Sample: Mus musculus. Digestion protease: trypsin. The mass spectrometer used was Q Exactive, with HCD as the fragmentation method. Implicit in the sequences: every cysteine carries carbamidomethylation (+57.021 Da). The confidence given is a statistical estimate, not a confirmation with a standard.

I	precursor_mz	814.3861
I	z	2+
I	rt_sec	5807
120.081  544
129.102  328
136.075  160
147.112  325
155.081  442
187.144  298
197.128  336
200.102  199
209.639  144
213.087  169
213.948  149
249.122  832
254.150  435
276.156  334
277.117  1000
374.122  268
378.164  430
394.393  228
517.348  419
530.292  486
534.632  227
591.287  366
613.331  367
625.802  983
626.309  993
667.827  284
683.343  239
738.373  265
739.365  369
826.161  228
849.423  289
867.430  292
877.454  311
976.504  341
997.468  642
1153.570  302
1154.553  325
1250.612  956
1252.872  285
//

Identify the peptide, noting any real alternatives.
* FETPGVMQFSVEEK (confidence 0.99)

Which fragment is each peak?
147.11 is y1, 276.16 is y2, 591.29 is y5, 738.37 is y6, 997.47 is y8, 1153.57 is y10, 1250.61 is y11, 625.80 is y11(2+), 277.12 is b2, 378.16 is b3, 129.10 is y1-H2O, 667.83 is y12-NH3(2+), 249.12 is a2, 155.08 is PG internal, 254.15 is PGV internal, 120.08 is immonium F, 626.31 is y11(2+) iso1